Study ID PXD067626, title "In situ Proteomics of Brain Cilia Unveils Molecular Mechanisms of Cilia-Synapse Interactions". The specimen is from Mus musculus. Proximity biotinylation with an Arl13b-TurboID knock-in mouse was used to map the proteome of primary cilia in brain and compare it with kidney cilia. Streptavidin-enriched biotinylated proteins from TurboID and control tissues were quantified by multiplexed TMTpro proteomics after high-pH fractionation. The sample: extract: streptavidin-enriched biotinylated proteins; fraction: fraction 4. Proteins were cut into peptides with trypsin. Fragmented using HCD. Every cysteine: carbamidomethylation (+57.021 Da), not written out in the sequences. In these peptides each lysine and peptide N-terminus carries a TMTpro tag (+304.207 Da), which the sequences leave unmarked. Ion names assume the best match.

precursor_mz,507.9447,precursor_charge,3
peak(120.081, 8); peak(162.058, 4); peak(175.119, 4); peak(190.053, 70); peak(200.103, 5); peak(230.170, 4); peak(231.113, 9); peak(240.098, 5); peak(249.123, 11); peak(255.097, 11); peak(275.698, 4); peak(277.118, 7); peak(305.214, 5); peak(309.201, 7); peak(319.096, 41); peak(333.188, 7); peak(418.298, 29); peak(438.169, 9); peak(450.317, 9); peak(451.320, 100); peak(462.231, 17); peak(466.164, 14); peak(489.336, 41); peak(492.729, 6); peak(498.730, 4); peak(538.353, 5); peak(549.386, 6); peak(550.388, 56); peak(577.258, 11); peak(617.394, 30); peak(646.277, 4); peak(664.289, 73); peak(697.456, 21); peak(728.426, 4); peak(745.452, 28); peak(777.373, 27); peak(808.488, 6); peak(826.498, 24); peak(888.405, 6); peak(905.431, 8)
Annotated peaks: y1 (175.119); y3 (333.188); y4 (462.231); y5 (577.258); y6 (664.289); y7 (777.373); y8 (905.431); b1 (418.298); b2 (489.336); b3 (617.394); b4 (745.452); y6-H2O (646.277); y8-NH3 (888.405); b4-NH3 (728.426); intact tag (305.214)
Call: LAQQISDEASR
Probability: 0.99
Mods: only the fixed ones | Formula: C57[13C]7H109N17[15N]2O23 | Calculated mass: 1520.8119 Da | Backbone bonds with an ion: 9 of 10 | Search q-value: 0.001 | Organism: Mus musculus | Observed mass: 1520.812 Da | Stretches of unproven order: A9-S10